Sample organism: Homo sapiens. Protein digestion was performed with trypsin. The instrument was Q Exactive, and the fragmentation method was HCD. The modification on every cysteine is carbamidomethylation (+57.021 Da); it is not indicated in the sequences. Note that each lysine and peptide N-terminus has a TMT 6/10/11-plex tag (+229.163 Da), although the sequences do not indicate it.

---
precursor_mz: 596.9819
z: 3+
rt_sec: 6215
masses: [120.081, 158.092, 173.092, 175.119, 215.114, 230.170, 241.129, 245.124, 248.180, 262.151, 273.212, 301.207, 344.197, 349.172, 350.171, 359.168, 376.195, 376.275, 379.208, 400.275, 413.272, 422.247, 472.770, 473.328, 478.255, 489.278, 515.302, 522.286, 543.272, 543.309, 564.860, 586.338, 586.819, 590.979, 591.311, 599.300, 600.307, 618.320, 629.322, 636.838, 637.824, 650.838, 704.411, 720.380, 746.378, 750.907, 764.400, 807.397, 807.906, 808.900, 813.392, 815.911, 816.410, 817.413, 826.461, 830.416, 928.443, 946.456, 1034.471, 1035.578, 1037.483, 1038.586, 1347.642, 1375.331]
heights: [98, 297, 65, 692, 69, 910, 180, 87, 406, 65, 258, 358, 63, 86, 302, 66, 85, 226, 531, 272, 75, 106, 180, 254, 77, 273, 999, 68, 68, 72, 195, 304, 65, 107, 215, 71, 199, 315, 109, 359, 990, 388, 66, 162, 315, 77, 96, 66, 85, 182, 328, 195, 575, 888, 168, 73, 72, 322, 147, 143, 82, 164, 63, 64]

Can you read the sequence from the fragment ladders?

A neutral mass of 1787.924 Da follows from the precursor at m/z 596.9819 with charge 3+.

Beginning at water plus a proton (19.018), read the y ions from the C-terminus:
y1 175.119: +156.101 = R
y2 262.151: +87.032 = S
y3 376.195: +114.044 = N
y4 489.278: +113.083 = L/I
y5 618.320: +129.042 = E
y6 746.378: +128.058 = Q
y7 817.413: +71.035 = A
y8 946.456: +129.043 = E
Delta mass, final y ion to intact peptide (MH+): 842.48 = a gap of unknown composition

b series (read from the N-terminus; start 1.007, a proton):
b1 301.207: +300.200 = A with the terminal +229.16
b2 400.275: +99.068 = V
b3 515.302: +115.027 = D
b4 586.338: +71.036 = A

b 586.338 plus y 946.456 differs from the neutral mass plus two protons by 257.14 = a gap, perhaps R + T

Partial sequence: AVDA[257.14 Da]EAQELNSR. Each L may be isoleucine.

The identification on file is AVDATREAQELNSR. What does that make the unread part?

- TR: calculated 257.149, observed 257.14
The whole peptide comes to 1787.933 Da, against 1787.924 measured.

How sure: 99%
Peak labels: 515.302: b3, 637.824: y11++, 230.170: intact tag, 817.413: y7, 175.119: y1, 650.838: b10++, 301.207: b1, 946.456: y8, 618.320: y5, 746.378: y6, 586.338: b4, 158.092: y1-NH3, 489.278: y4, 400.275: b2, 273.212: a1, 591.311: parent-NH3+++, 600.307: y5-H2O, 826.461: b6-NH3, 590.979: parent-H2O+++, 422.247: b6++, 764.400: b12++, 245.124: y2-NH3, 376.195: y3, 478.255: b7-NH3++, 928.443: y8-H2O, 522.286: b8++, 543.272: y9-NH3++, 359.168: y3-NH3, 262.151: y2, 173.092: internal AT